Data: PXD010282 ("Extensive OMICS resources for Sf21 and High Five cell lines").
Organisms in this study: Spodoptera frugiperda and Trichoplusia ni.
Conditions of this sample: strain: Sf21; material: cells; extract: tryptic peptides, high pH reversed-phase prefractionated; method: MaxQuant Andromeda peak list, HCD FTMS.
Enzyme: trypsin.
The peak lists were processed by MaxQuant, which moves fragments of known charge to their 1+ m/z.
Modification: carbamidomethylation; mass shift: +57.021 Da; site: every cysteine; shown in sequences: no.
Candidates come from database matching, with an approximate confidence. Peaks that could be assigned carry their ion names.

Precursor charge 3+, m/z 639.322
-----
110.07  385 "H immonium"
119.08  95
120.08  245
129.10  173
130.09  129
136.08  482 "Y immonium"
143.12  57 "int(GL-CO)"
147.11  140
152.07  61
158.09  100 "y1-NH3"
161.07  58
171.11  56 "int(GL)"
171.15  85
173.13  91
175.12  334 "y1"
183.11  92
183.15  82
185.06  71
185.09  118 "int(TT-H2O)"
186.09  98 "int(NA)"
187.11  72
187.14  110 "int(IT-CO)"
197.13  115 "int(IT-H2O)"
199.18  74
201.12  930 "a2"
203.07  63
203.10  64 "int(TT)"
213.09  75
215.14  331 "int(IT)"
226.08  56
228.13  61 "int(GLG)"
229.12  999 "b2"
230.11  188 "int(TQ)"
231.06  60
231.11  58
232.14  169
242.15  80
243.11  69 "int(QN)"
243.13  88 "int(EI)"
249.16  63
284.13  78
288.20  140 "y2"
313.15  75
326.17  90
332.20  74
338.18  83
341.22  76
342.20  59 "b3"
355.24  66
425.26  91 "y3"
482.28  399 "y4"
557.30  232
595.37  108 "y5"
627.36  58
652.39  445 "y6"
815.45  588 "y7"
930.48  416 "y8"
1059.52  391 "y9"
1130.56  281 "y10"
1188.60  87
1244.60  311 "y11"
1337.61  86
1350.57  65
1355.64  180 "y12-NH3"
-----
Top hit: VEITTQNAEDYGLGHLR [99%]
Molecular formula: C82H130N24O29; Matched intensity: 72%; From protein: Uncharacterized protein LOC126911989 (LOC126911989, A0A9R0E267); Residues: 208-224; Taxon: Spodoptera frugiperda; Neutral mass: 1914.944 Da; Order not shown by the fragments: V1-E2, T4-Q6